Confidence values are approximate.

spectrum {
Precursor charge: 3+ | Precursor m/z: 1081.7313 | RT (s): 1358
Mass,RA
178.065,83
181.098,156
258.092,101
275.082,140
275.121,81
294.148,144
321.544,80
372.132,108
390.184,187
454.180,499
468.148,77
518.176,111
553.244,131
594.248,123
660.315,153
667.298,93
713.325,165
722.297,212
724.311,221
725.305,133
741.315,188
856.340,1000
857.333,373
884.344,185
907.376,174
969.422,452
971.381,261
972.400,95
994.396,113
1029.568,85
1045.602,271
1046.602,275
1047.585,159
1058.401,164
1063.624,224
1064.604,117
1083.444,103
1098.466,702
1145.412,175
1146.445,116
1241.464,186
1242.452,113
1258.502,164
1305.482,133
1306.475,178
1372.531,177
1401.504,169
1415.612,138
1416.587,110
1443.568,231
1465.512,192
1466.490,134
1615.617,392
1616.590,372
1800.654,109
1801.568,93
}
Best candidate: RYC(+57.02)NFDIEC(+57.02)NAGDYC(+57.02)C(+57.02)SSSC(+57.02)GNVC(+57.02)M(+15.99)K (near certain, 99%)
Modifications: carbamidomethylation on C3, carbamidomethylation on C9, carbamidomethylation on C15, carbamidomethylation on C16, carbamidomethylation on C20, carbamidomethylation on C24 and oxidation on M25
Elemental formula: C126H191N39O48S7
Calculated mass: 3242.1749 Da
Explained intensity: 61%
Bond coverage: 19 of 25
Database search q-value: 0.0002
Observed mass: 3242.172 Da
Residues the ladder does not order: R1-N4, G12-D13, C16-S17, M25-K26
Interpreted peaks: 275.08 (int(C(+57.02)N)); 294.15 (y2); 454.18 (y3); 553.24 (y4); 594.25 (b4); 660.32 (y6-CH4SO); 667.30 (y5); 722.30 (b11++); 724.31 (y6); 741.32 (b5); 856.34 (b6); 884.34 (y7); 907.38 (y8-CH4SO); 969.42 (b7); 971.38 (y8); 1058.40 (y9); 1098.47 (b8); 1241.46 (b9-NH3); 1258.50 (b9); 1305.48 (y11); 1306.48 (y11 isotope); 1372.53 (b10); 1401.50 (y12-CH4SO); 1443.57 (b11); 1465.51 (y12); 1466.49 (b24-H2O++); 1615.62 (b13)

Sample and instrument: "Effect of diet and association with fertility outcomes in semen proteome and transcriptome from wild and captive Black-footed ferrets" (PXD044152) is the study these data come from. Sample species: Mustela nigripes. Semen from wild and captive black-footed ferrets kept on different diets (wild prairie dog diet, control horsemeat diet, vitamin E supplemented diet, carcass diet) was profiled by proteomics and transcriptomics to explore links between diet, captivity and fertility. For proteomics, semen from animals of the same diet group was pooled because protein amounts were small. Sample details: material: semen (pooled by diet group); method: C18 nanoLC 60 min, Orbitrap Exploris 480, data-dependent acquisition. Protease used: trypsin.